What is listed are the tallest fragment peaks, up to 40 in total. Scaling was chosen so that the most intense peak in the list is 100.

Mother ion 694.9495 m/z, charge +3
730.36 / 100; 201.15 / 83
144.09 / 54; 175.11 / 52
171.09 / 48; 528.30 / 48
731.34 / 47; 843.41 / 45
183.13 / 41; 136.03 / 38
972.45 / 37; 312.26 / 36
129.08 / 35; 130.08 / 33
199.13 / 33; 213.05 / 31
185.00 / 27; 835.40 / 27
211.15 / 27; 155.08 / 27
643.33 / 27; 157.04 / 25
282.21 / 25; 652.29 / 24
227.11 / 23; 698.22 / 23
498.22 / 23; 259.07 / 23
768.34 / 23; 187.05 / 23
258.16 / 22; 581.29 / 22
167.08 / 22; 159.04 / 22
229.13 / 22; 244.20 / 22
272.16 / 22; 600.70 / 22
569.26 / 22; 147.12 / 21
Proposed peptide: EVS(ph)PDSSEAEELSDCLHR
Chance of being right: 0.40
Competing matches: EVSPDSS(ph)EAEELSDCLHR (confidence 0.30); EVSPDS(ph)SEAEELSDCLHR (confidence 0.30)
Source protein: Chloride channel CLIC-like protein 1 (Clcc1, Q99LI2) | Observed mass: 2081.827 Da
What each peak is (best match): 175.11 [y1] | 312.26 [y2] | 528.30 [y4] | 643.33 [y5] | 730.36 [y6] | 843.41 [y7] | 972.45 [y8] | 652.29 [y17 3+] | 229.13 [b2] | 835.40 [y15-H2O 2+] | 211.15 [b2-H2O] | 201.15 [a2] | 157.04 [y1-H2O or y2 2+] | 731.34 [y6 iso1]

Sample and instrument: Sample origin: Mus musculus. Analysis was carried out on Orbitrap Fusion Lumos. Fragment masses are of low resolution, good to about 0.5 m/z.